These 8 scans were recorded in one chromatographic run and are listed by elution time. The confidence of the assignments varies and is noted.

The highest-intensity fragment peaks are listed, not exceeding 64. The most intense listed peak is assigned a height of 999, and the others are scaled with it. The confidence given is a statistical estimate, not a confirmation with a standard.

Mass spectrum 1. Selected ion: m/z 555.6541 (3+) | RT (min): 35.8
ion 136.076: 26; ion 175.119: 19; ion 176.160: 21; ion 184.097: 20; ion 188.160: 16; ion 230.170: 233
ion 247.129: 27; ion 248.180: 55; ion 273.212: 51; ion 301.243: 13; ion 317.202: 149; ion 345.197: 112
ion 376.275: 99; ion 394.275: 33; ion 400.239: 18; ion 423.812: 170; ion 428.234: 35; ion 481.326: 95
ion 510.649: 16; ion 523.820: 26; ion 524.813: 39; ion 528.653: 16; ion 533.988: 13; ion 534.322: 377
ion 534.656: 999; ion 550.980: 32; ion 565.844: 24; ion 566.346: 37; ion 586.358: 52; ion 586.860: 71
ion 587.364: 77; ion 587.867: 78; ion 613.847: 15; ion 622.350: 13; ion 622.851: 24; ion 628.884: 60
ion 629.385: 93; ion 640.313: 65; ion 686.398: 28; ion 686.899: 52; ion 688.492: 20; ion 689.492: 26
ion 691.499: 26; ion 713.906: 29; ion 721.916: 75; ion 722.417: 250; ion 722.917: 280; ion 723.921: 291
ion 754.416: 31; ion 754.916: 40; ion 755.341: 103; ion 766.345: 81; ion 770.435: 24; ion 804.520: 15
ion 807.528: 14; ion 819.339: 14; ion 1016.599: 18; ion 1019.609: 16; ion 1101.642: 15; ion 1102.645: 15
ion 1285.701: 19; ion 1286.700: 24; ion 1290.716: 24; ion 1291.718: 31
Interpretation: [TMT6plex]-DM[Oxidation]PDDLK[TMT6plex]K[TMT6plex]
Estimated confidence: 90%
Assignments: precursor-CH4SO(3+) at 534.32, cleaved tag at 230.17, y(3)(2+) at 423.81, a(1) at 317.20, b(1) at 345.20, b(5)-CH4SO at 755.34, y(1) at 376.28, y(4)(2+) at 481.33, y(6)(2+) iso1 at 587.87, y(6)(2+) at 587.36, b(4)-CH4SO at 640.31, b(2)-CH4SO at 428.23, b(5) at 819.34

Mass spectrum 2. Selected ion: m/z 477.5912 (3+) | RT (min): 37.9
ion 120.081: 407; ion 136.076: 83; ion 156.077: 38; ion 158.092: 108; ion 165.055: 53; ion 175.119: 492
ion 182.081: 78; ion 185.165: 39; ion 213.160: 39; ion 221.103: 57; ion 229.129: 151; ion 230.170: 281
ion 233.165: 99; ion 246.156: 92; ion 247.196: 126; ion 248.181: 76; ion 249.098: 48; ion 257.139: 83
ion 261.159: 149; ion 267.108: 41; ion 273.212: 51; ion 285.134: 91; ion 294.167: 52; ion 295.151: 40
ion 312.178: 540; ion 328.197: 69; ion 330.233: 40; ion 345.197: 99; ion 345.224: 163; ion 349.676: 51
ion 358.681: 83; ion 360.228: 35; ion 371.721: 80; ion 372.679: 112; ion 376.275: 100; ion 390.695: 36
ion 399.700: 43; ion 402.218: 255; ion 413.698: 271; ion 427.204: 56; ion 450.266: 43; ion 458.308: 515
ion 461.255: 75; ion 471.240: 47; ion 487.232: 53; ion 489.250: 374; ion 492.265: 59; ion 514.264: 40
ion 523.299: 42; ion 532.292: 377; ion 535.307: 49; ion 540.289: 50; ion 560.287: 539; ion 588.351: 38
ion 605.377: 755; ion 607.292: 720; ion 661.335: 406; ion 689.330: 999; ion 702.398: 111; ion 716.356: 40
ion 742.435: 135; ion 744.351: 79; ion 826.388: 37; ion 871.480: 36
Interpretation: [TMT6plex]-GDSAEHFLVAR
Estimated confidence: 99%
Assignments: b(5) at 689.33, y(5) at 605.38, b(4) at 560.29, y(4) at 458.31, y(1) at 175.12, Imm-F at 120.08, a(5) at 661.34, a(4) at 532.29, b(3) at 489.25, cleaved tag at 230.17, b(6)(2+) at 413.70, b(2) at 402.22, y(3) at 345.22, y(2)-NH3 at 229.13, FL internal at 261.16, y(6) at 742.44, y(1)-NH3 at 158.09, FL-CO internal at 233.17, y(2) at 246.16, HF internal at 285.13, HF-CO internal at 257.14, y(6)(2+) at 371.72, a(3) at 461.26, y(3)-NH3 at 328.20, b(7)(2+) at 487.23, EH-H2O internal at 249.10, b(3)-H2O at 471.24, EH internal at 267.11, LV internal at 213.16, LV-CO internal at 185.17, y(5)-NH3 at 588.35, b(6) at 826.39, y(7) at 871.48, FLV internal at 360.23

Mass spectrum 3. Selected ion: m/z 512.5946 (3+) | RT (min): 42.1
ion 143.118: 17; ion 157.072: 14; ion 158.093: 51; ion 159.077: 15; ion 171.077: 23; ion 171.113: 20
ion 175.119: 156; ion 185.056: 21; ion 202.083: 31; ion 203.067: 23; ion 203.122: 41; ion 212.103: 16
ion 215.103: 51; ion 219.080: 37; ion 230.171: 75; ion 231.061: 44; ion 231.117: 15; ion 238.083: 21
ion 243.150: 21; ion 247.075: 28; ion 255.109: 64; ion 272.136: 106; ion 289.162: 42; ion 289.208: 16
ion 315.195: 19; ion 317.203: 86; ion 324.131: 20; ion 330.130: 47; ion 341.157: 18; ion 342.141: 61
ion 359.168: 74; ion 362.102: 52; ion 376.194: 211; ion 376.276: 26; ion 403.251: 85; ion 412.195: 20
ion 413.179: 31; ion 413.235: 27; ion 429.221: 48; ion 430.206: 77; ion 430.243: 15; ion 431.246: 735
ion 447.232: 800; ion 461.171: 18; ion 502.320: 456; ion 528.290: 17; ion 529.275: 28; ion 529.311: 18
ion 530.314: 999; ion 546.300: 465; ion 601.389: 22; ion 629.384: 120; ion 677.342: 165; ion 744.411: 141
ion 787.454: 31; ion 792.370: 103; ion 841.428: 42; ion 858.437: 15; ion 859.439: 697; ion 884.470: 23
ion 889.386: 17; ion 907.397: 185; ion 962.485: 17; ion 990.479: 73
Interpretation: [TMT6plex]-SNVVDDMVASNR
Estimated confidence: 99%
Assignments: b(3) at 530.31, y(4) at 447.23, b(2) at 431.25, b(6) at 859.44, y(5) at 546.30, a(3) at 502.32, y(3) at 376.19, y(8) at 907.40, y(6) at 677.34, y(1) at 175.12, b(5) at 744.41, b(4) at 629.38, y(2)-NH3 at 272.14, y(7) at 792.37, b(1) at 317.20, a(2) at 403.25, y(4)-NH3 at 430.21, cleaved tag at 230.17, y(3)-NH3 at 359.17, b(7) at 990.48, DDM internal at 362.10, y(1)-NH3 at 158.09, VD internal at 215.10, y(4)-H2O at 429.22, VDD internal at 330.13, DD internal at 231.06, y(2) at 289.16, b(6)-H2O at 841.43, MV-CO internal at 203.12, DM-CO internal at 219.08, SN internal at 202.08, DM internal at 247.08, y(5)-NH3 at 529.28, b(2)-H2O at 413.24, DD-CO internal at 203.07, a(4) at 601.39, VA internal at 171.11, VDDM internal at 461.17, y(8)-H2O at 889.39, VA-CO internal at 143.12, a(7) at 962.49, y(5)-H2O at 528.29, a(1) at 289.21, AS internal at 159.08, MV internal at 231.12

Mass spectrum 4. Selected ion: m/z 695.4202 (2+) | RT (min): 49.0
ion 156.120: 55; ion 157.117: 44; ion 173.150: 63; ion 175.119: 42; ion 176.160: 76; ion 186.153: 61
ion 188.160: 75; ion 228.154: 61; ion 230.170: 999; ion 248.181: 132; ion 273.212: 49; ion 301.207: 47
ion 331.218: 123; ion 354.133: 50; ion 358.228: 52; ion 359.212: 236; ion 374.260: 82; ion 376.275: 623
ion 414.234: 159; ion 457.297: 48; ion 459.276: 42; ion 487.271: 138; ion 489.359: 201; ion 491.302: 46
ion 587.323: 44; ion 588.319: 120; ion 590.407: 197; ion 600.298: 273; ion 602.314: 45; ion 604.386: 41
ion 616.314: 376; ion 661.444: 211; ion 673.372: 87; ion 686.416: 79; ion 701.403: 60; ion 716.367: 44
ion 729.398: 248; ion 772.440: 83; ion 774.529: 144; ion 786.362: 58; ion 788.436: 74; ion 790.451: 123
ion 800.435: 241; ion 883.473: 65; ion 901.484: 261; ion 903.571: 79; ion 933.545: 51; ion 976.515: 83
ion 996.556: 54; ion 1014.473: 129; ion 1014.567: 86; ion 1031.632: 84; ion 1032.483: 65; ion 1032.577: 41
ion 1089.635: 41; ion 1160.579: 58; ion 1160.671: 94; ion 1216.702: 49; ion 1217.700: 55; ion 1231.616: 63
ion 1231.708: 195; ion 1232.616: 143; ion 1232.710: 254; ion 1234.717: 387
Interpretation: [TMT6plex]-AGVSEVELK[TMT6plex]
Estimated confidence: 90%
Assignments: cleaved tag at 230.17, y(1) at 376.28, b(7) at 901.48, y(2) at 489.36, b(5) at 673.37, b(8) at 1014.57, b(6) at 772.44, precursor-H2O(2+) at 686.42, b(7)-H2O at 883.47, b(8)-H2O at 996.56, b(2) at 358.23, y(6) at 933.55, a(1) at 273.21, b(3) at 457.30, b(1) at 301.21, y(8) at 1089.64
Looks chimeric with: [TMT6plex]-EQELATLK[TMT6plex], 2+, precursor 695.42. Ions: b(2) at 487.27, y(3) at 590.41, b(3) at 616.31, y(4) at 661.44, b(4) at 729.40, y(5) at 774.53, b(5) at 800.44, y(6) at 903.57, y(7) at 1031.63

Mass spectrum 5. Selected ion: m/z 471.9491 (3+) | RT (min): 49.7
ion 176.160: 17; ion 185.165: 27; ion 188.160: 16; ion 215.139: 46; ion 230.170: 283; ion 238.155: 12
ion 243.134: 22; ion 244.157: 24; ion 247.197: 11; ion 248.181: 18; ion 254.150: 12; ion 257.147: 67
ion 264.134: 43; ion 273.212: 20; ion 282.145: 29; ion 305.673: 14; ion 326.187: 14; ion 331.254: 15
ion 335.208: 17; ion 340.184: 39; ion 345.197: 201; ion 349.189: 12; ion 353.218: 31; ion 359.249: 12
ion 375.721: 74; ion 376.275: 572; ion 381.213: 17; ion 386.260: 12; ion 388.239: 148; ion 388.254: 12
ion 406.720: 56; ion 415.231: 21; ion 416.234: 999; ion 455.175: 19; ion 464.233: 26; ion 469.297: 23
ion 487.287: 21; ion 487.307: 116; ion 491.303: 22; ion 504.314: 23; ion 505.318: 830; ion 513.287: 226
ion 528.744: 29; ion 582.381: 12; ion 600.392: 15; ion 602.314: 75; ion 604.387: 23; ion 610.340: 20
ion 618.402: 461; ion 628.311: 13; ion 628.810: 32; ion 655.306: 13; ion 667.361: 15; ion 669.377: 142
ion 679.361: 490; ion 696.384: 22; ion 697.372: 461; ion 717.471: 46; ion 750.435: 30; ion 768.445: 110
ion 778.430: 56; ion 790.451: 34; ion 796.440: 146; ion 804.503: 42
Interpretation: [TMT6plex]-DAPPSVLEK[TMT6plex]
Estimated confidence: 99%
Assignments: b(2) at 416.23, y(2) at 505.32, y(1) at 376.28, b(5)-H2O at 679.36, b(5) at 697.37, y(3) at 618.40, cleaved tag at 230.17, b(3) at 513.29, b(1) at 345.20, a(2) at 388.24, b(6) at 796.44, a(5) at 669.38, y(2)-H2O at 487.31, a(6) at 768.45, b(6)-H2O at 778.43, y(4) at 717.47, LE-CO internal at 215.14, PPS-H2O internal at 264.13, y(5) at 804.50, PPS internal at 282.15, y(2)-H2O(2+) at 244.16, LE internal at 243.13, b(4) at 610.34, PPSV internal at 381.21, y(3)-H2O at 600.39, y(1)-NH3 at 359.25

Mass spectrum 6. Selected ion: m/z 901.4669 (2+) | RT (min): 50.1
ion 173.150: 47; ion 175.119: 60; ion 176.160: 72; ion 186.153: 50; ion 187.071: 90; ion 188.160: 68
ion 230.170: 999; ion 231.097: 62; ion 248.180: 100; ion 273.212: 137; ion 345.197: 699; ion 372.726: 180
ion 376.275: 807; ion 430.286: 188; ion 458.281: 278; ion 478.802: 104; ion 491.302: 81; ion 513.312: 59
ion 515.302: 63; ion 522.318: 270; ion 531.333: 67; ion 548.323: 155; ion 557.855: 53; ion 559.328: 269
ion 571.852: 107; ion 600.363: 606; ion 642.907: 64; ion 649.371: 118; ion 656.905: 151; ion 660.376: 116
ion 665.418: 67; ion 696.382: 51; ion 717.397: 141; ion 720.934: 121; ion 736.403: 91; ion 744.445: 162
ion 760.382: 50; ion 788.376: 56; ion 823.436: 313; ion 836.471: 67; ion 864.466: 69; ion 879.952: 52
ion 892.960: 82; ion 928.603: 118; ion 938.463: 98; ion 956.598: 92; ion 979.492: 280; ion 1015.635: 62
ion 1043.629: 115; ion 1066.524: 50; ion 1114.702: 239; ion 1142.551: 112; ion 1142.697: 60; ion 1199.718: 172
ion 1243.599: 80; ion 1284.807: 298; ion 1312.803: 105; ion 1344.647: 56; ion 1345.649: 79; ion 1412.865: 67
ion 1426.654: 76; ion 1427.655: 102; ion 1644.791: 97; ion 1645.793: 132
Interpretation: [TMT6plex]-DLTTGFDSSTGDK[TMT6plex]
Estimated confidence: 99%
Assignments: cleaved tag at 230.17, y(1) at 376.28, b(1) at 345.20, y(6) at 823.44, b(7) at 979.49, b(2) at 458.28, b(3) at 559.33, a(2) at 430.29, y(3) at 548.32, b(5) at 717.40, y(4) at 649.37, b(4) at 660.38, y(9) at 1142.55, b(12) iso1 at 1427.66, y(7) at 938.46, y(5) at 736.40, y(2) at 491.30, y(10) at 1243.60, y(11) iso1 at 1345.65, b(12) at 1426.65, b(6) at 864.47, a(6) at 836.47, a(3) at 531.33, y(11) at 1344.65, b(8) at 1066.52

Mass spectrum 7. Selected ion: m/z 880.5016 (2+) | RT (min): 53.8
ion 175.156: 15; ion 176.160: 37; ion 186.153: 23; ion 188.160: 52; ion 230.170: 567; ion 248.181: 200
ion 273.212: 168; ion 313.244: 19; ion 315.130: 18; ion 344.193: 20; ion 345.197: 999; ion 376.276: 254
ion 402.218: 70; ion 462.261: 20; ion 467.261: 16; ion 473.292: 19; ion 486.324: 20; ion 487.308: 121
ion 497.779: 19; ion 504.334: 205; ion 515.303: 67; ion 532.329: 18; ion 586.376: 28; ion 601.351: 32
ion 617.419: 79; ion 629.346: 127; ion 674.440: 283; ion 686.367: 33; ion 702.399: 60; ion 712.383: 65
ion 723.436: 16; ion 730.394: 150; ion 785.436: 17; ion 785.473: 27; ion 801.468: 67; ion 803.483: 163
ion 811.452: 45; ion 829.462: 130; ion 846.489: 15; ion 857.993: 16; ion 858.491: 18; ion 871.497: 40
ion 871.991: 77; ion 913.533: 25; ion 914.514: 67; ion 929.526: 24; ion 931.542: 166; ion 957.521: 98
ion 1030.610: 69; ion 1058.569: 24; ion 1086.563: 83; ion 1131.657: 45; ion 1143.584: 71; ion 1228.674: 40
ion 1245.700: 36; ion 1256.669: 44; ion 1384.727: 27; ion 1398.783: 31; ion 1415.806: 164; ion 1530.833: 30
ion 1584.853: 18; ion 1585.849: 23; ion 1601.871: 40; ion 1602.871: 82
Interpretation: [TMT6plex]-DGLNTVQEGLQK[TMT6plex]
Estimated confidence: 99%
Assignments: b(1) at 345.20, cleaved tag at 230.17, y(4) at 674.44, y(1) at 376.28, y(2) at 504.33, y(6) at 931.54, y(11) at 1415.81, y(5) at 803.48, b(5) at 730.39, b(6) at 829.46, b(4) at 629.35, a(3) at 487.31, b(7) at 957.52, b(8) at 1086.56, y(3) at 617.42, precursor-NH3(2+) at 871.99, b(9) at 1143.58, b(2) at 402.22, y(7) at 1030.61, y(6)-NH3 at 914.51, a(6) at 801.47, b(3) at 515.30, b(5)-H2O at 712.38, a(5) at 702.40, y(8) at 1131.66, b(6)-H2O at 811.45, b(10) at 1256.67, y(9)-NH3 at 1228.67, precursor-H2O(2+) at 871.50, y(9) at 1245.70, a(4) at 601.35, y(11)-NH3 at 1398.78, y(5)-H2O at 785.47, b(11) at 1384.73, y(6)-H2O at 913.53, a(8) at 1058.57, a(7) at 929.53, y(2)-H2O at 486.32, QEG internal at 315.13

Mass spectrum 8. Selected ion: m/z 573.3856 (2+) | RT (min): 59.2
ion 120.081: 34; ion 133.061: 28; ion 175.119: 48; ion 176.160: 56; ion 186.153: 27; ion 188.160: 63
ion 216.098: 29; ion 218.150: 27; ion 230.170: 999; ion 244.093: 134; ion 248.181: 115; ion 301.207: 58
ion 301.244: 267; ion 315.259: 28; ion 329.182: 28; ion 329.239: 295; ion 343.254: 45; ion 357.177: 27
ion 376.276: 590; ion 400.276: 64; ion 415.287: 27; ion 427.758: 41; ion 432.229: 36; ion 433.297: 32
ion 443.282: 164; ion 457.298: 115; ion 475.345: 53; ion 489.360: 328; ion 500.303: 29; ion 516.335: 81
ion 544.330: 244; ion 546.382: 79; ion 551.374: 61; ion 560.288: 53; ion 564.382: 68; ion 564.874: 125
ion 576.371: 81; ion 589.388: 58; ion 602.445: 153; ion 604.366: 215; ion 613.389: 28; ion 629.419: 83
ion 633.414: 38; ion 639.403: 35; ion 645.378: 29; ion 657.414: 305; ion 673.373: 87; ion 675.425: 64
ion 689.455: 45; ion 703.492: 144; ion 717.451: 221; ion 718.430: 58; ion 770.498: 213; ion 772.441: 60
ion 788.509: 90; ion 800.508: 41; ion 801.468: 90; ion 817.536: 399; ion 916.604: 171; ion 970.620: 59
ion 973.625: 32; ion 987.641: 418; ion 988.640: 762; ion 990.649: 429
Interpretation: [TMT6plex]-AVISLGK[TMT6plex]
Estimated confidence: 50%
Other contenders: [TMT6plex]-VSALLGK[TMT6plex] 25%; [TMT6plex]-VVTALGK[TMT6plex] 10%
Assignments (best match): cleaved tag at 230.17, y(1) at 376.28, b(6) at 770.50, precursor-NH3(2+) at 564.87, y(3) at 546.38, precursor-H2O(2+) at 564.38, b(2) at 400.28, b(1) at 301.21, y(4) at 633.41, y(2) at 433.30, y(2)-H2O at 415.29

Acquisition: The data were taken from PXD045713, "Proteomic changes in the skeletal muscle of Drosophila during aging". Source species: Drosophila melanogaster. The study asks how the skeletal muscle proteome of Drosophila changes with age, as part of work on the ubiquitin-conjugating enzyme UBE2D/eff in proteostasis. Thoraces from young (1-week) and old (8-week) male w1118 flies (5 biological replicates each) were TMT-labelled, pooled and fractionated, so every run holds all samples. Sample conditions: run type: fraction series; strain: w1118; material: thorax (skeletal muscle), male; mixed conditions: age 1 week and 8 weeks; fraction: 11. Enzyme used for proteolysis: trypsin. Data were collected with HCD fragmentation on Orbitrap Fusion.